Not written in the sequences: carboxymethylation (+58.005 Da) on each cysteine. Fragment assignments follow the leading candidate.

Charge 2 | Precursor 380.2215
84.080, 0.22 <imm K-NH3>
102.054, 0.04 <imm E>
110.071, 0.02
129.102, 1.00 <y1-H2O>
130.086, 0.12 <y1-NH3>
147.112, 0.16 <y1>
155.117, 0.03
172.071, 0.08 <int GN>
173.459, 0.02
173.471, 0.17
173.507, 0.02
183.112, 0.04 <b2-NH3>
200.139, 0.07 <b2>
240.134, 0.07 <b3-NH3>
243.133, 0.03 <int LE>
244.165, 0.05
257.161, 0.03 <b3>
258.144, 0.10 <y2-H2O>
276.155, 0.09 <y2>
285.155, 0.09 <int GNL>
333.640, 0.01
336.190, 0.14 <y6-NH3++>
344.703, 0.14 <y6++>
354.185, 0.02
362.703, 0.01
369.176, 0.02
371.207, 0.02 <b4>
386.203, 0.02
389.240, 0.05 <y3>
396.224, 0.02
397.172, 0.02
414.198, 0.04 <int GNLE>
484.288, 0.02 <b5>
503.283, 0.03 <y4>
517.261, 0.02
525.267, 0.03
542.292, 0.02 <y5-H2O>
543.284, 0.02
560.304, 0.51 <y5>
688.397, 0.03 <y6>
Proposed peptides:
  AKGNLEK	high, 99%
Mods: none; Chemical formula: C32H58N10O11; Theoretical neutral mass: 758.4287 Da; Precursor error: -0.3 ppm; Share of listed intensity explained: 86%; Bond coverage: 6 of 6; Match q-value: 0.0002; Measured neutral mass: 758.428 Da; Residues the ladder does not order: none

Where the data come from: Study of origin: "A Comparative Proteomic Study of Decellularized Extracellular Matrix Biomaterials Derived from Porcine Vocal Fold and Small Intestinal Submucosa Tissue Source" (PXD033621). The origin of the sample is Sus scrofa. Vocal fold dECM made by NaCl lysis, nuclease and isopropanol washes, then cryomilling. Lysates run as a single stacking gel band, reduced with DTT, alkylated with iodoacetic acid, trypsin digested. Nano-LC C18 3 h gradient, Orbitrap Fusion, HCD top speed. The sample: material: vocal fold; treatment: decellularized. The sample was digested using trypsin. Instrument of acquisition: Orbitrap Fusion.